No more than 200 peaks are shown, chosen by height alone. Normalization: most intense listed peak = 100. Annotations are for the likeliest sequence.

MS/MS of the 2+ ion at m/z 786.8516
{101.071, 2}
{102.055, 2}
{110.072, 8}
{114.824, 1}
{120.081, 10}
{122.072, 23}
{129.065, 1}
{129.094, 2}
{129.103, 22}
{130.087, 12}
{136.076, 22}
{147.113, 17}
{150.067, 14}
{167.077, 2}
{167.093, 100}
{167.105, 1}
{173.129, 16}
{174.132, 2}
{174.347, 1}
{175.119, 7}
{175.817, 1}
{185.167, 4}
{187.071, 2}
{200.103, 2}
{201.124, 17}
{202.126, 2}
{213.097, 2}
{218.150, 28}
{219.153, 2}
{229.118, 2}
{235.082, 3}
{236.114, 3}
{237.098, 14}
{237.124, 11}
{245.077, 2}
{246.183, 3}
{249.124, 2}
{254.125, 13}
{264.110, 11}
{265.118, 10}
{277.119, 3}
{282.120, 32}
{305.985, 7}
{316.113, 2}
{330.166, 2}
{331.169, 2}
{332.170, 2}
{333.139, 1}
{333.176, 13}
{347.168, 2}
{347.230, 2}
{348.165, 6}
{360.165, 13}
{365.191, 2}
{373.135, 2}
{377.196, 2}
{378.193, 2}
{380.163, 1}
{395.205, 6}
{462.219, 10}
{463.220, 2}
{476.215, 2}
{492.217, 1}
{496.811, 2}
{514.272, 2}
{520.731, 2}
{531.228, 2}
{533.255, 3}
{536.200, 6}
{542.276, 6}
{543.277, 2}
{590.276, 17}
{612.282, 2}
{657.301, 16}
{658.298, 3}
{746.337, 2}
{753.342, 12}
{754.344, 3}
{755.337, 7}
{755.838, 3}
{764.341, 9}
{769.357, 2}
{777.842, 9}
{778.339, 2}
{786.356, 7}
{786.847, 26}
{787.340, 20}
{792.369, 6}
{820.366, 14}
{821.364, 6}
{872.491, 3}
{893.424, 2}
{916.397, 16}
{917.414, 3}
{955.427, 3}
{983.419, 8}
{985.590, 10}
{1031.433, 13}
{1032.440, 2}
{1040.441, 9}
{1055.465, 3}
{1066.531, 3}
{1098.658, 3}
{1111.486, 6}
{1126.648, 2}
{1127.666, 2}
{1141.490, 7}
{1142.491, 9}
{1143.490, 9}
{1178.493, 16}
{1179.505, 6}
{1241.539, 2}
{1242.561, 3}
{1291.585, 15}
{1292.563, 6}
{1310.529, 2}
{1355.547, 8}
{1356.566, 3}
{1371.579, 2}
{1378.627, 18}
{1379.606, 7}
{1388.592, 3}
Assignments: 101.071 -> internal-GA-CO, 102.055 -> immonium E, 110.072 -> immonium H, 120.081 -> immonium F, 129.065 -> internal-GA, 129.103 -> y(1)-H2O+, 130.087 -> y(1)-NH3+, 136.076 -> immonium Y, 147.113 -> y(1)+, 167.093 -> a(1)+, 187.071 -> internal-DA, 201.124 -> y(2)-NH3+, 202.126 -> y(2)-NH3+ M+1, 218.150 -> y(2)+, 219.153 -> y(2)+ M+1, 245.077 -> internal-ED, 254.125 -> a(2)+, 264.110 -> b(2)-H2O+, 282.120 -> b(2)+, 316.113 -> internal-AED, 333.176 -> y(3)+, 373.135 -> internal-GAED, 377.196 -> b(3)-H2O+, 395.205 -> b(3)+, 462.219 -> y(4)+, 463.220 -> internal-SLFD, 492.217 -> b(7)++, 520.731 -> b(8)++, 533.255 -> y(5)+, 542.276 -> b(4)+, 543.277 -> b(4)+ M+1, 590.276 -> y(6)+, 657.301 -> b(5)+, 658.298 -> b(5)+ M+1, 753.342 -> y(7)+, 754.344 -> y(7)+ M+1, 777.842 -> precursor-H2O++, 778.339 -> precursor-H2O++ M+1, 786.847 -> precursor++, 792.369 -> a(6)+, 820.366 -> b(6)+, 821.364 -> b(6)+ M+1, 916.397 -> y(8)+, 955.427 -> a(7)+, 983.419 -> b(7)+, 1031.433 -> y(9)+, 1032.440 -> y(9)+ M+1, 1040.441 -> b(8)+, 1111.486 -> b(9)+, 1178.493 -> y(10)+, 1179.505 -> y(10)+ M+1, 1291.585 -> y(11)+, 1355.547 -> b(11)+, 1378.627 -> y(12)+
Proposed peptide: H[+57.0215]SLFDYYGAEDAK
Estimated confidence: 60%
Alternatives: [+57.0215]-HSLFDYYGAEDAK [30%]
Protein match: Pyruvate:ferredoxin oxidoreductase (pfo, Q183B6)
Protein positions: 258-270
Protein's organism: Clostridioides difficile
Neutral mass: 1571.689 Da

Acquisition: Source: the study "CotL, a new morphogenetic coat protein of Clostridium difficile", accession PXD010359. The analysed material came from Clostridioides difficile 630. The study characterises CotL, a spore coat protein of Clostridioides difficile needed for assembly of the spore coat and exosporium. Shotgun proteomics of purified spores was used to identify spore proteins. Only one run, from strain 630 spores, is deposited here. The sample: strain: 630; material: spores; extract: total spore proteins, urea 8 M. The proteins had been digested by trypsin. Instrument used: Q Exactive HF. Fragmentation used: HCD.